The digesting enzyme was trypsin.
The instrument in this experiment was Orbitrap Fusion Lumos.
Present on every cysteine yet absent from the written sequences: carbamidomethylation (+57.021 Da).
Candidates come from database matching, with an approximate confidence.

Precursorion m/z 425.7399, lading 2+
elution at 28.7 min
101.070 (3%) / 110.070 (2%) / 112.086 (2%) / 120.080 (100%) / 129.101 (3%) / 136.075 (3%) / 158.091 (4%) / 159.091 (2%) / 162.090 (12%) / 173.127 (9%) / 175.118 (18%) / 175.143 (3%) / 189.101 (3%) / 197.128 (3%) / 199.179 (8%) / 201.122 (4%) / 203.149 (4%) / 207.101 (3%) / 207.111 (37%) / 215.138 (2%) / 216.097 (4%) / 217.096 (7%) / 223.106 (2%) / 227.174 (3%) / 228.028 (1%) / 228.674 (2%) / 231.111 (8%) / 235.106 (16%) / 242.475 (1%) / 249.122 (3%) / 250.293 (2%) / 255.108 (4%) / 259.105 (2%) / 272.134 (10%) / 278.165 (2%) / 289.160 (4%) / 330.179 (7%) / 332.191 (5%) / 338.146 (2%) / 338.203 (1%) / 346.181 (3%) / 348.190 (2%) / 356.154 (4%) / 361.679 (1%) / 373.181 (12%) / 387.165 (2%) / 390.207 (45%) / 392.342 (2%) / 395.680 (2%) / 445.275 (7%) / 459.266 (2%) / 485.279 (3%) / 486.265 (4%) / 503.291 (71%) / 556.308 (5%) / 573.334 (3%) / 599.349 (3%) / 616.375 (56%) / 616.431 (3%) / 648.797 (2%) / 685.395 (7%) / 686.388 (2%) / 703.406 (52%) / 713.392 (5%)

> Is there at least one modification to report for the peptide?
Modifications to report: none.

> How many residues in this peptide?
Length: 7 residues.

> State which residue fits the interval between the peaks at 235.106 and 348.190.
The two peaks differ by 113.084; this matches leucine or isoleucine (L/I), residue mass 113.084.

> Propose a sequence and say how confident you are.
FSIITNR [firm, 99%]

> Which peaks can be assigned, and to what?
175.118 = y_1 | 289.160 = y_2 | 390.207 = y_3 | 503.291 = y_4 | 616.375 = y_5 | 703.406 = y_6 | 235.106 = b_2 | 348.190 = b_3 | 158.091 = y_1-NH3 | 272.134 = y_2-NH3 | 373.181 = y_3-NH3 | 485.279 = y_4-H2O | 486.265 = y_4-NH3 | 599.349 = y_5-NH3 | 685.395 = y_6-H2O | 217.096 = b_2-H2O | 330.179 = b_3-H2O | 207.111 = a_2 | 173.127 = internal-SI-CO | 197.128 = internal-IT-H2O | 199.179 = internal-II-CO | 201.122 = internal-SI | 215.138 = internal-IT | 216.097 = internal-TN | 227.174 = internal-II | 112.086 = imm R-NH3 | 120.080 = imm F

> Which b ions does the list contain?
b2 and b3.

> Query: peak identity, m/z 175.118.
m/z: 175.118 | Ion: y_1 | Description: the last residue (R), charge 1+

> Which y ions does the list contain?
y1, y2, y3, y4, y5 and y6.